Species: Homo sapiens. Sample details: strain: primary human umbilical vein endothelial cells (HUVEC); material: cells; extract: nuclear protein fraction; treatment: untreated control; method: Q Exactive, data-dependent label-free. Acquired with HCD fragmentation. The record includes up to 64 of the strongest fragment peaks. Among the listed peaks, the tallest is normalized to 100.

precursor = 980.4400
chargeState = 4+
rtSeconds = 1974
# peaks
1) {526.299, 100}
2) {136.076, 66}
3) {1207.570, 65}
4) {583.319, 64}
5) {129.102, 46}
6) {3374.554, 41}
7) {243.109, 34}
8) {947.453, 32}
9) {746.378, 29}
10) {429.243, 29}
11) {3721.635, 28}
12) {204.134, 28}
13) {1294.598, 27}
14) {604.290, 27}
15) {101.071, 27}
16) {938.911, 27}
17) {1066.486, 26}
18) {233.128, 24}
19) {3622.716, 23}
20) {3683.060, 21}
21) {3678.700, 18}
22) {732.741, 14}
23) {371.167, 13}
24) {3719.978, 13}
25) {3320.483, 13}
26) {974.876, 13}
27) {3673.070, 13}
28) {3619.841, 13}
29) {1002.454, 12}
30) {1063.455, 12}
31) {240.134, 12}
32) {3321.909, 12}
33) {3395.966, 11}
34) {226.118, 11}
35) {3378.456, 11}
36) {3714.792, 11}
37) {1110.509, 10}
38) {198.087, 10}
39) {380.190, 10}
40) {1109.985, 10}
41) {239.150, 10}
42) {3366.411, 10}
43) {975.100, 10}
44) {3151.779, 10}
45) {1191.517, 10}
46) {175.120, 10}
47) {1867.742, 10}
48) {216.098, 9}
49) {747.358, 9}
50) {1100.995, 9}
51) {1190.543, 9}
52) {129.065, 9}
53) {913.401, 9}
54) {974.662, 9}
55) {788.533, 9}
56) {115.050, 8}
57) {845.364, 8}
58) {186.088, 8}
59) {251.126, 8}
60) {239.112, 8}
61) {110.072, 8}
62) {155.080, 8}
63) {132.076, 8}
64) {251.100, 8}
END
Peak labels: 101.071 = imm(Q); 110.072 = imm(H); 115.050 = b2; 129.102 = y1-18; 136.076 = imm(Y); 155.080 = GP internal; 186.088 = GQ internal; 198.087 = QS-18 internal; 204.134 = y2; 216.098 = QS internal; 226.118 = PQ internal; 243.109 = b3; 251.100 = SY internal; 371.167 = b4; 380.190 = GPPQ internal; 429.243 = y4; 526.299 = y5; 583.319 = y6; 604.290 = y11^2+; 746.378 = y7; 947.453 = y9; 1002.454 = b19^2+; 1066.486 = b20^2+; 1100.995 = b21-18^2+; 1109.985 = b21^2+; 1110.509 = y10; 1190.543 = y11-17; 1191.517 = b22^2+; 1207.570 = y11; 1294.598 = y12
Candidates: {"GGQQKPSYGSGYQSHQGQQQSYN[Deamidated]QSPYSNYGPPQGK": "toss-up, 45%", "GGQQKPSYGSGYQSHQGQQQSYNQSPYSNYGPPQGK via the M+1 peak": "long shot, 20%", "GGQQKPSYGSGYQSHQGQQQSYNQ[Deamidated]SPYSNYGPPQGK": "long shot, 20%"}
From protein: Interleukin enhancer-binding factor 3 (ILF3, Q12906)
Residues: 738-773
Organism: Homo sapiens